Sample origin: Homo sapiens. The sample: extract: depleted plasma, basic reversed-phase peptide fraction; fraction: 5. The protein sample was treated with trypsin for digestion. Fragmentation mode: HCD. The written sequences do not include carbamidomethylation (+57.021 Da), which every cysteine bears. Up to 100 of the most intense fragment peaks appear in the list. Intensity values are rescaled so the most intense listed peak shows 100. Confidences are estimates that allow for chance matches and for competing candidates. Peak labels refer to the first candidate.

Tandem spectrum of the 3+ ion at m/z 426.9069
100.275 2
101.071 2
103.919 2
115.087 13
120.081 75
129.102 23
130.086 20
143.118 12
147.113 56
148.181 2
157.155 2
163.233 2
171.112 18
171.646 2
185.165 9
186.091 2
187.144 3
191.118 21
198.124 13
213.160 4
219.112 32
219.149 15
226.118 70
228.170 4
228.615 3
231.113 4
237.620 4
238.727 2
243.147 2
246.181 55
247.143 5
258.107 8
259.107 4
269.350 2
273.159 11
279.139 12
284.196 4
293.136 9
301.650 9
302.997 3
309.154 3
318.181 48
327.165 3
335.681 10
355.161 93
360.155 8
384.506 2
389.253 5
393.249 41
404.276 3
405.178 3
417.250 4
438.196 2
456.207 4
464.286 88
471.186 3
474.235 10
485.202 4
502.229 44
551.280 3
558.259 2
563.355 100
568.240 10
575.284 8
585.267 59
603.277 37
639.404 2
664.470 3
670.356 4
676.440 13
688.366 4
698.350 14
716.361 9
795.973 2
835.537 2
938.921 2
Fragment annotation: 147.11 y1, 246.18 y2, 393.25 y3, 464.29 y4, 563.36 y5, 676.44 y6, 226.12 b2, 355.16 b3, 502.23 b4, 603.28 b5, 716.36 b6, 129.10 y1-H2O, 130.09 y1-NH3, 228.17 y2-H2O, 485.20 b4-NH3, 585.27 b5-H2O, 698.35 b6-H2O, 198.12 a2, 327.17 a3, 474.24 a4, 575.28 a5, 688.37 a6, 143.12 internal VA-CO, 171.11 internal VA, 185.17 internal IV-CO, 191.12 internal AF-CO, 213.16 internal IV, 219.11 internal AF, 219.15 internal FV-CO, 247.14 internal FV, 258.11 internal QE, 284.20 internal IVA, 318.18 internal VAF, 405.18 internal QEF, 417.25 internal VAFV, 101.07 imm. Q, 120.08 imm. F
First choice: PQEFTIVAFVK - 99%
PTMs: none | Chemical formula: C62H95N13O16 | Monoisotopic mass: 1277.7020 Da | Precursor mass error: -2.4 ppm | From protein: Apolipoprotein B-100 (APOB, P04114) | Neutral mass: 1277.699 Da | Residues whose order the peaks leave open: P1-Q2